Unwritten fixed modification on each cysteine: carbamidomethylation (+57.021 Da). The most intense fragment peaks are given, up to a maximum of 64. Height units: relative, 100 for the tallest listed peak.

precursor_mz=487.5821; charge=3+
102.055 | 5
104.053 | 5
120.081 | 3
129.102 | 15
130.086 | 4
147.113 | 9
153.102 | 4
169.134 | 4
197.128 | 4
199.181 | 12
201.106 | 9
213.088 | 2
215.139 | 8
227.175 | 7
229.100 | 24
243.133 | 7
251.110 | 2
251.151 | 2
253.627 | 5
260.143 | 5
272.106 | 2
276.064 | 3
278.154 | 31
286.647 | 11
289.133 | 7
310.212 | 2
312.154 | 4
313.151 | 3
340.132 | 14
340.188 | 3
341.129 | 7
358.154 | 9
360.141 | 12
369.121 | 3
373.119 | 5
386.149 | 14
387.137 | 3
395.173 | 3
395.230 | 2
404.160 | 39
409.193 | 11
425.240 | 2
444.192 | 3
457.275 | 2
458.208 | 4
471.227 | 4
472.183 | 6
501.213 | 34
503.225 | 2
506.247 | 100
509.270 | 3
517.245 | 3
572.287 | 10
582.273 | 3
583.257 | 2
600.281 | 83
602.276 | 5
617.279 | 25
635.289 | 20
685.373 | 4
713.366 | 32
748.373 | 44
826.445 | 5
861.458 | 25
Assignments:
147.113  y1+ +K
278.154  y2+ +M
409.193  y3+ +M
506.247  y4+ +P
253.627  y4++
635.289  y5+ +E
748.373  y6+ +L
861.458  y7+ +I
289.133  b2+ +KC
404.160  b3+ +D
501.213  b4+ +P
251.110  b4++
600.281  b5+ +V
713.366  b6+ +I
826.445  b7+ +L
129.102  y1-H2O+
130.086  y1-NH3+
260.143  y2-H2O+
617.279  y5-H2O+
272.106  b2-NH3+
386.149  b3-H2O+
387.137  b3-NH3+
582.273  b5-H2O+
583.257  b5-NH3+
572.287  a5+
685.373  a6+
169.134  internal-PV-CO
197.128  internal-PV
199.181  internal-IL-CO
201.106  internal-PM-CO
213.088  internal-DP
215.139  internal-LE-CO
227.175  internal-IL
229.100  internal-PM
243.133  internal-LE
276.064  internal-CD
310.212  internal-PVI
312.154  internal-DPV
340.188  internal-LEP
360.141  internal-PMM
373.119  internal-CDP
425.240  internal-DPVI
471.227  internal-LEPM
472.183  internal-CDPV
102.055  E immonium
104.053  M immonium
First choice: KCDPVILEPMMK
Probability: 0.99
PTMs: only the fixed ones
Elemental formula: C63H109N15O18S3
Theoretical neutral mass: 1459.7237 Da
Mass error: +0.5 ppm
Share of listed intensity explained: 88%
Bond coverage: 10 of 11
Observed mass: 1459.724 Da
Order not shown by the fragments: K1-C2

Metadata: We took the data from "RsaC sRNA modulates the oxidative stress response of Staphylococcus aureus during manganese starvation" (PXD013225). The sample was sourced from Staphylococcus aureus. Sample conditions: material: cytoplasmic proteins; method: label-free nanoLC-MS/MS. The peptides result from digestion with trypsin.